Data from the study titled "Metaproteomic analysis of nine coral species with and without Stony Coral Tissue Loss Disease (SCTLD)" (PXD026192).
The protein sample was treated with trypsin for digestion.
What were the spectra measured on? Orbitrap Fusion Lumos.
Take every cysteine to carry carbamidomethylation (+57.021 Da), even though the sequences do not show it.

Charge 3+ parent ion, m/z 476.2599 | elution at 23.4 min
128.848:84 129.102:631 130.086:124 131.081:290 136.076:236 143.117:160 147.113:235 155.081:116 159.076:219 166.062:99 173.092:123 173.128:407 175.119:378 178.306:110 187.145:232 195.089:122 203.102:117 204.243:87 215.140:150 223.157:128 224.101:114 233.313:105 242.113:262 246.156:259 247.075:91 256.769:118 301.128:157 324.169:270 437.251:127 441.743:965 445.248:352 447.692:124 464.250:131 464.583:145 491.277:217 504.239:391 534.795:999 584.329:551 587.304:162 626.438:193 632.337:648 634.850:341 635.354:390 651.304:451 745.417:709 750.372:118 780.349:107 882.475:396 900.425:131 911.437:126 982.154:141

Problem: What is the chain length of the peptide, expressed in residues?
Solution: Its length is 13 residues.

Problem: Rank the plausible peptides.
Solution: GTTVSVHLKEEAR (0.99)

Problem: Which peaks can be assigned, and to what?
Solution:
y1 +R 175.119
y2 +A 246.156
y4 +EE 504.239
y5 +K 632.337
y6 +L 745.417
y7 +H 882.475
y7(2+) 441.743
y8(2+) +V 491.277
y9(2+) +S 534.795
y10(2+) +V 584.329
y11(2+) +T 634.850
b2 +GT 159.076
b3-H2O 242.113
a2 131.081
int TT 203.102
int SVH 324.169
int SVHL 437.251
y11(2+) iso1 635.354

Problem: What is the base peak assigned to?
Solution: m/z 534.795 is labelled y9(2+), which refers to the last 9 residues (SVHLKEEAR), charge 2+.

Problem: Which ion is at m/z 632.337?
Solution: The annotation at m/z 632.337 is y5, which stands for the last 5 residues (KEEAR), charge 1+.

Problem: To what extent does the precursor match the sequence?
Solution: The calculated m/z equals 476.2598; accordingly, the error equals +0.2 ppm.